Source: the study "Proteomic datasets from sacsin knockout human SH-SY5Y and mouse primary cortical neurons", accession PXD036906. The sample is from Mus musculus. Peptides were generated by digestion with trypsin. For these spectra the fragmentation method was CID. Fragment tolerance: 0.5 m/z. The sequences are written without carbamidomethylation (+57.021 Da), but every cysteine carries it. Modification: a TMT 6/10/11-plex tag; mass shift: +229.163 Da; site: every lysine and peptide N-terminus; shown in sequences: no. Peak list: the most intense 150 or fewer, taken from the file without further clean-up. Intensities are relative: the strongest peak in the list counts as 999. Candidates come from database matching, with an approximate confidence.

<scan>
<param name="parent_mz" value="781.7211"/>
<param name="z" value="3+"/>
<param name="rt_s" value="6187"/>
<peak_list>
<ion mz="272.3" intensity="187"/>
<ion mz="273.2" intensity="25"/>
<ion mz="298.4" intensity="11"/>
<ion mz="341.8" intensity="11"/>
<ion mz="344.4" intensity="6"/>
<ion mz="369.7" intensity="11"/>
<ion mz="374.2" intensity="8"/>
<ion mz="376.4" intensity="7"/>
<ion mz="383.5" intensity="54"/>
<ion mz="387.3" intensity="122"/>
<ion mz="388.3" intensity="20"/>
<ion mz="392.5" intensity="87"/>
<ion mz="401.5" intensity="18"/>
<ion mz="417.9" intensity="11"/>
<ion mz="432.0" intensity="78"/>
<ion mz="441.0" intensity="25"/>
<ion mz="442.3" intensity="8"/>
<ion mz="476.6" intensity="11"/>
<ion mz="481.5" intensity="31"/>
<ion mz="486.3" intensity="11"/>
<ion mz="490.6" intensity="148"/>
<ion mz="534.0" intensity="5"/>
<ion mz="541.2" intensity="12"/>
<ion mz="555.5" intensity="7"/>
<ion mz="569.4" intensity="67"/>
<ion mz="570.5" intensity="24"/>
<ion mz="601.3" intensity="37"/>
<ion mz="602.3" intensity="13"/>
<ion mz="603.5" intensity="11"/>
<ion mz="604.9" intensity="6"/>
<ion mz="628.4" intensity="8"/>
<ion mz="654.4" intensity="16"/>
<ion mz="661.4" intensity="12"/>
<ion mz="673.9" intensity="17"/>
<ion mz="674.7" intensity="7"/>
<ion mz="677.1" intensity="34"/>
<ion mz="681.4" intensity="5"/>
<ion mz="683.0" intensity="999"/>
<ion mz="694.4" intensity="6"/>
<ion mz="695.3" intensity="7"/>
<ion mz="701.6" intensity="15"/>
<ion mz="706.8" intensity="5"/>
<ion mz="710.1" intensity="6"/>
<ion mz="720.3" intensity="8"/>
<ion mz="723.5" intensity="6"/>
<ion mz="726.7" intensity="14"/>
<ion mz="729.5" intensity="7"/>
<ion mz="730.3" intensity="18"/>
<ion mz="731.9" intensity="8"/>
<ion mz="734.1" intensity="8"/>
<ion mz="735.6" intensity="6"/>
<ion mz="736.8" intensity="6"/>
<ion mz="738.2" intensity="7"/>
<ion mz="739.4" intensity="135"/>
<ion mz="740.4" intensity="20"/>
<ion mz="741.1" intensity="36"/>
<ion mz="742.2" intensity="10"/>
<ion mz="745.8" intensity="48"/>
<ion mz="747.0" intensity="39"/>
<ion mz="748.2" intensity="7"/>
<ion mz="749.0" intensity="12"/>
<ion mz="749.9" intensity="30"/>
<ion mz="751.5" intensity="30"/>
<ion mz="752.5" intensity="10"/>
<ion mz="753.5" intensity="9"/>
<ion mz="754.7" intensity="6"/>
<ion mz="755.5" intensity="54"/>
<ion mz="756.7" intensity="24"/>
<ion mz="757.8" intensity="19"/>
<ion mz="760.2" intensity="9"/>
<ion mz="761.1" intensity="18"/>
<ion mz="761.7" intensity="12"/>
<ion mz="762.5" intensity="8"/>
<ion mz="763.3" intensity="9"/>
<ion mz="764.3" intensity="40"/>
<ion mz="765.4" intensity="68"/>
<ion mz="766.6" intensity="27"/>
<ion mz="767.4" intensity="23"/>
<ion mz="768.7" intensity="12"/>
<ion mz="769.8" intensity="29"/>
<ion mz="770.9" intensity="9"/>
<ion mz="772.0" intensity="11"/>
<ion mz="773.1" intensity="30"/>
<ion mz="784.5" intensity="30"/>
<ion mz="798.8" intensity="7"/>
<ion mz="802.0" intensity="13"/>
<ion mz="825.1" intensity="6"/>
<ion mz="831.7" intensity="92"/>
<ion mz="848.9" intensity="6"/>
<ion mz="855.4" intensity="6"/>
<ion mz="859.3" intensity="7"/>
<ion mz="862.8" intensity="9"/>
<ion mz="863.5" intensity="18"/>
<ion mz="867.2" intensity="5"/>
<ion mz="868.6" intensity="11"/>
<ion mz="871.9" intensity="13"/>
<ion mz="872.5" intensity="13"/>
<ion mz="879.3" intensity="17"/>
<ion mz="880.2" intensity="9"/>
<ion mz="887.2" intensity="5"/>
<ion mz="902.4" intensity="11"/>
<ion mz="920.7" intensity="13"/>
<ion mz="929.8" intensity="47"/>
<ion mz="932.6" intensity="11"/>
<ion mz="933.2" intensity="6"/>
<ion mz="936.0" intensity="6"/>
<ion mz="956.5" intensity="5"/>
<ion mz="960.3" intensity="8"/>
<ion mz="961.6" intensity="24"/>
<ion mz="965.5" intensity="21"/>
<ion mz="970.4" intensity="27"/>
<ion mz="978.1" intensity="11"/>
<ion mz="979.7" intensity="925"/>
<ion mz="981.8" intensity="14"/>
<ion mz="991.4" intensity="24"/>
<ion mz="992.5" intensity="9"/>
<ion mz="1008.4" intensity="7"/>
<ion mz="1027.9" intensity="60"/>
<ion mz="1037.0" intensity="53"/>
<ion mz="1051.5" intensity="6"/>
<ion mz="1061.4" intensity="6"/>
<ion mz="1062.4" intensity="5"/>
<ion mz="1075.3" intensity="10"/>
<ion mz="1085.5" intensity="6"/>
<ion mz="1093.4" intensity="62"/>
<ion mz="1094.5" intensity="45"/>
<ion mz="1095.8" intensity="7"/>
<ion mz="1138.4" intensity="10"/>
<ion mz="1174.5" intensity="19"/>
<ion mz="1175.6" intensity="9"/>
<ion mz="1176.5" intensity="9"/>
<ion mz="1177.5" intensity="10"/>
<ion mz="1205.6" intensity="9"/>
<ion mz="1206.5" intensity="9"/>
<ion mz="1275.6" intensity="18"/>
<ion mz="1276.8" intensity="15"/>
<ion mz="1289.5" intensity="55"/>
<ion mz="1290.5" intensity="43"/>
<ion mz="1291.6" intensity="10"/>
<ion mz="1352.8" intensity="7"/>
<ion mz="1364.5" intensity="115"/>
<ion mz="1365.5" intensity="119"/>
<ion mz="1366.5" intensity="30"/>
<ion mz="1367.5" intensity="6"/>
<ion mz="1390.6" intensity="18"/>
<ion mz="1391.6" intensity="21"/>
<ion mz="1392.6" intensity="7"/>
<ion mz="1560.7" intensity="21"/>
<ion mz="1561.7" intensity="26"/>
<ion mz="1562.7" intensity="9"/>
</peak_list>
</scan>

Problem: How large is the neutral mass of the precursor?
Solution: Multiplying (m/z − 1.00728) by 3 gives a neutral mass of 2342.141 Da.

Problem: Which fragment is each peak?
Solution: y2 +PR = 272.3, y3 +D = 387.3, y5 +DV = 601.3, y11 = 1364.5, y11²⁺ = 683.0, y13 +PV = 1560.7, y14²⁺ +T = 831.7, b5 = 569.4, b7²⁺ +LT = 392.5, b9 +PV = 979.7, b9²⁺ = 490.6, b12²⁺ +PEF = 677.1, b9-H2O = 961.6, a7 = 755.5, y3 isotope = 388.3, b5 isotope = 570.5, y5 isotope = 602.3, y11 isotope = 1365.5, y13 isotope = 1561.7

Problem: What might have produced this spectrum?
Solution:
* GGGPALTPVPEFCTEDVDPR (99%)

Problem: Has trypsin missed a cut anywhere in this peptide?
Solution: No.

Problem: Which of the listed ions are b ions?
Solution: b5, b7, b9 and b12.